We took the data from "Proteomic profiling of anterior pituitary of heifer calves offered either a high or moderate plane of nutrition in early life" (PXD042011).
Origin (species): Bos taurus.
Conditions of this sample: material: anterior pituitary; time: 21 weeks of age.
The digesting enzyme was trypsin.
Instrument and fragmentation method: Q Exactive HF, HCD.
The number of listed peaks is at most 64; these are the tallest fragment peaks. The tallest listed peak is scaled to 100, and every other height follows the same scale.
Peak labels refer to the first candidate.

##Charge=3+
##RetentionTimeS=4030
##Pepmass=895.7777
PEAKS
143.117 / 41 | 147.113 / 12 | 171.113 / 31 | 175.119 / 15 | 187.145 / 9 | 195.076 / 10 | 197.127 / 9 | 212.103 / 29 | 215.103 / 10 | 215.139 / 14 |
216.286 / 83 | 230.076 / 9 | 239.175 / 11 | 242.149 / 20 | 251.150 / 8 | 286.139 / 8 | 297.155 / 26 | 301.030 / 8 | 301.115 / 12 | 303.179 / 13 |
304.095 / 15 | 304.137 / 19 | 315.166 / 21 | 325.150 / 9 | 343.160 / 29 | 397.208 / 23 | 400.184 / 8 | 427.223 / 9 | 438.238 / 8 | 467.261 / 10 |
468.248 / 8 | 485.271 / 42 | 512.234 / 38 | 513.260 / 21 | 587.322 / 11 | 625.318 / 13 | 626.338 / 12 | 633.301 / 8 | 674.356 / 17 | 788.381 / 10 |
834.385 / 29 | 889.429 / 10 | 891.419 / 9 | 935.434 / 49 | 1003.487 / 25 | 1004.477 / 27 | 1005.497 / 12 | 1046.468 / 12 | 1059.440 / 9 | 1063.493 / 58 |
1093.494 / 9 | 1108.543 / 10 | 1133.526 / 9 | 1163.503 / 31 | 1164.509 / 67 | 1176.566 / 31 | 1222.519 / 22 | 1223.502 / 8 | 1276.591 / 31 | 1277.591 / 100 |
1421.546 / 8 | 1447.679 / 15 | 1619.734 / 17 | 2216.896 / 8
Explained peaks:
| m/z | ion |
|---|---|
| 175.119 | y1 |
| 195.076 | b2-NH3 |
| 212.103 | b2 |
| 297.155 | internal NSI-H2O |
| 303.179 | y2 |
| 315.166 | internal NSI |
| 587.322 | y5 |
| 674.356 | y6 |
| 834.385 | y7 |
| 935.434 | y8 |
| 1046.468 | y9-NH3 |
| 1063.493 | y9 |
| 1176.566 | y10 |
Call: NPGGSGPPLRDFNSIIQTC(+57.02)SGNIQR
How sure: strong
Mods: carbamidomethylation on C19
Chemical formula: C112H181N37O38S
Calculated monoisotopic mass: 2684.3089 Da
Precursor mass error: +0.9 ppm
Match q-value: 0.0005
Observed mass: 2684.311 Da
Order not shown by the fragments: N1-P2, G3-I15, G21-I23
Looks chimeric with: AVGDGILC(+57.02)NTYIDSYK (2+), giving y1 147.113, b2 171.113, b4 343.160, y3 397.208, b5 400.184, y4 512.234, y5 625.318, y6 788.381, y7 889.429, y9 1163.503, y10 1276.591